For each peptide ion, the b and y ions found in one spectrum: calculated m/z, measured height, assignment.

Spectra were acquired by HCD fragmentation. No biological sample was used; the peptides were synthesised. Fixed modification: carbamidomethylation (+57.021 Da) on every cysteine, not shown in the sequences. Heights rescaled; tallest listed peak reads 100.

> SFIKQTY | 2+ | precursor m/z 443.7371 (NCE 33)
182.081(100) y1,235.108(66) b2,539.282(63) y4,652.366(45) y5,411.187(24) y3,604.345(18) b5,283.129(17) y2,705.393(10) b6
348.192(8) b3,476.287(3) b4,799.435(1) y6

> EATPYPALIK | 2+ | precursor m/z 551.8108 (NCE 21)
401.247(100) y7++,801.487(92) y7,451.771(43) y8++,541.371(32) y5,302.135(24) b3,201.087(13) b2,902.535(10) y8,704.434(7) y6
147.113(6) y1,260.197(4) y2,444.318(2) y4,373.281(1) y3

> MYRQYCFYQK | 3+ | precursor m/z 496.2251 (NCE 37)
147.113(100) y1,438.235(65) y3,585.303(59) y4,579.271(57) b4,451.212(50) b3,678.314(41) y9++,275.171(40) y2,742.334(40) b5
745.334(31) y5,596.782(26) y8++

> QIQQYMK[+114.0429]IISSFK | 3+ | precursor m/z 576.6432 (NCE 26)
581.329(100) y5,694.413(85) y6,468.245(70) y4,468.779(56) y7++,534.299(38) y8++,743.890(32) y11++,615.831(28) y9++,936.551(20) y7
679.860(15) y10++,661.330(13) b5,792.371(13) b6,242.150(12) b2,381.213(12) y3,147.113(10) y1,498.267(9) b4,800.432(9) y12++
370.208(7) b3,1067.592(7) y8,291.168(6) y5++,294.181(6) y2,517.758(5) b7++,347.710(4) y6++,574.300(3) b8++,1230.655(3) y9
1034.509(2) b7

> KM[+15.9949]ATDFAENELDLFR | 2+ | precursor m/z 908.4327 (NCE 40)
435.271(100) y3,175.119(49) y1,1106.548(30) y9,1253.616(29) y10,906.468(24) y7,663.382(22) y5,1035.510(17) y8,550.298(16) y4
322.187(14) y2,1368.643(11) y11,276.138(10) b2,792.425(9) y6,563.249(4) b5,1469.691(3) y12,347.175(2) b3,1540.728(2) y13
448.222(1) b4

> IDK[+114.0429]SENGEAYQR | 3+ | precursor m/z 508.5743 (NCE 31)
537.278(100) y4,466.241(52) y3,723.342(27) y6,303.178(20) y2,666.321(19) y5,229.118(13) b2,648.302(13) y10++,705.816(12) y11++
175.119(10) y1,837.385(10) y7,1053.460(9) y9,233.624(6) y3++,687.331(6) b5,858.395(6) b7,269.143(5) y4++,471.256(5) b3
966.428(4) y8,801.374(3) b6,401.190(2) b6++,429.701(2) b7++,558.288(2) b4,611.273(2) b10++,987.438(2) b8,344.169(1) b5++
419.196(1) y7++,494.223(1) b8++

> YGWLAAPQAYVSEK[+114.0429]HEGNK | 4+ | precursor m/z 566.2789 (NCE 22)
534.262(100) y13+++,688.334(32) y11++,800.889(27) y13++,652.815(25) y10++,557.941(19) y14+++,662.330(18) b6,591.293(14) b5,752.363(14) y12++
871.926(13) y15++,571.283(12) y9++,619.315(10) y16+++,407.171(9) b3,520.255(8) b4,521.749(6) y8++,836.408(6) y14++,459.225(5) y11+++
681.341(5) y17+++,221.092(4) b2,435.546(4) y10+++,581.620(3) y15+++,759.382(3) b7,887.441(3) b8,928.469(3) y16++,147.113(2) y1
261.156(2) y2,958.478(2) b9

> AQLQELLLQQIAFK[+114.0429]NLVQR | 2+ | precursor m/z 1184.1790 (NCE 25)
1089.616(100) y8,1458.818(74) y11,796.456(60) b7,1330.759(60) y10,1018.579(58) y7,909.540(54) b8,1202.700(53) y9,1571.902(47) y12
871.511(45) y6,629.373(44) y5,1165.658(41) b10,683.372(40) b6,1278.742(38) b11,1037.599(33) b9,303.178(27) y2,1084.631(25) y17++
1684.986(24) y13,402.246(21) y3,1349.779(20) b12,570.288(18) b5,175.119(17) y1,1028.089(14) y16++,515.330(12) y4,1496.847(11) b13
200.103(10) b2,1738.985(9) b14,1148.660(7) y18++,1798.070(7) y14,313.187(6) b3,899.539(6) y14++,964.060(6) y15++,441.246(5) b4
1927.112(4) y15,842.996(3) y13++